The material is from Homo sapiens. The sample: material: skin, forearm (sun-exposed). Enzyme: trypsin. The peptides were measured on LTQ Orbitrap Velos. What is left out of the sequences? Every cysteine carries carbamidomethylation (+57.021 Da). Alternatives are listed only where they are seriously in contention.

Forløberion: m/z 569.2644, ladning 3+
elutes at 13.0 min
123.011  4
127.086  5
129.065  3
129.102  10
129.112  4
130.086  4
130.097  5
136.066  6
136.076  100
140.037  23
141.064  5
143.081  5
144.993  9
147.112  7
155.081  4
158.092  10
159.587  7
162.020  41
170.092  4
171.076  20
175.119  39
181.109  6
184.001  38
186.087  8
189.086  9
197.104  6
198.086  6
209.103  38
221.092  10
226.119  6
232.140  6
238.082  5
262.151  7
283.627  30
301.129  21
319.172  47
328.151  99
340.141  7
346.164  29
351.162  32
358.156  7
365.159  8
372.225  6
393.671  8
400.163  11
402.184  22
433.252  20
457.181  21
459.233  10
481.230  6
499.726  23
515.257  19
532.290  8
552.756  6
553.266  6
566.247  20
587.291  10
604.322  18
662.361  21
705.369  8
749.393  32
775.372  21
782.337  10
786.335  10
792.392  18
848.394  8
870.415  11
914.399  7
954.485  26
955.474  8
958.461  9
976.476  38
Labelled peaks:
mz,ion
175.119,y1+
262.151,y2+
319.172,y3+
604.322,y5+
705.369,y6+
792.392,y7+
209.103,b2+
346.164,b3+
566.247,b5+
283.627,b5++
365.159,b6++
786.335,b7+
393.671,b7++
914.399,b8+
158.092,y1-NH3+
459.233,y4-NH3+
587.291,y5-NH3+
775.372,y7-NH3+
328.151,b3-H2O+
181.109,a2+
171.076,internal ST-H2O
186.087,internal GQ
189.086,internal ST
221.092,internal YG
301.129,internal HY
129.112,immonium R
136.076,immonium Y
Suggested sequence: HAHYGYGQSTQR[Deamidated]GSR
Reliability: very strong, 98%
Other candidates: none close
Modifications: citrullination on R12
Calculated monoisotopic mass: 1704.7717 Da
Share of listed intensity explained: 52%
Backbone bonds with an ion: 11 of 14
Protein: Filaggrin-2 (FLG2, Q5D862)
Neutral mass: 1704.771 Da